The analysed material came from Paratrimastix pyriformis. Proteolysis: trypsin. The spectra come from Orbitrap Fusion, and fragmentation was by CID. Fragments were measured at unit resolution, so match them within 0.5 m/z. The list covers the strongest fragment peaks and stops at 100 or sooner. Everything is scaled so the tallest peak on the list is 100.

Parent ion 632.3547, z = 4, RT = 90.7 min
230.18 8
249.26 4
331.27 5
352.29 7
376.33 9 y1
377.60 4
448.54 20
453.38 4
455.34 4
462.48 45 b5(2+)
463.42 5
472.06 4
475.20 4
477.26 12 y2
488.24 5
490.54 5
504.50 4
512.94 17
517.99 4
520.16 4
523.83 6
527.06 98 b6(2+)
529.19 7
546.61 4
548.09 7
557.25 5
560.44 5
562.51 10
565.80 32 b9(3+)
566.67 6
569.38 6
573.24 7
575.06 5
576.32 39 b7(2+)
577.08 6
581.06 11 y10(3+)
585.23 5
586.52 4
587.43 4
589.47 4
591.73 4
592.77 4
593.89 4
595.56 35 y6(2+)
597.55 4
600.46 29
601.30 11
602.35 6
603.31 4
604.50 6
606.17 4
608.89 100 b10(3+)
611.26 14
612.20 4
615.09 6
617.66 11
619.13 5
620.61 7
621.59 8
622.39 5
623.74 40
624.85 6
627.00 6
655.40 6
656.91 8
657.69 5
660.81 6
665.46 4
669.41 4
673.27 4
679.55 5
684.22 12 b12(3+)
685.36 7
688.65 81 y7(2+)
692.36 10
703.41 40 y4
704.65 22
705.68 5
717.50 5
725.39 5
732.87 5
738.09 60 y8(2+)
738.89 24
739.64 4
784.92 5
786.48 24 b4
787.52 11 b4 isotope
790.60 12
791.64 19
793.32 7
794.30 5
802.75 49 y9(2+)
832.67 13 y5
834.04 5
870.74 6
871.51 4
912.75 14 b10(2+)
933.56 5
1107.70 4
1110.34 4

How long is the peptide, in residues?
Residues: 14.

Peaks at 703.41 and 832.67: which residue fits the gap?
Difference 129.26, in line with glutamate (E) (residue mass 129.04).

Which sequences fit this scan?
[+229.1629]-WLQEHEVWK[+229.1629]EPETK[+229.1629] [0.99]

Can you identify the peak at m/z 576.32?
m/z 576.32 is due to b7(2+), that is, the first 7 residues (WLQEHEV), charge 2+.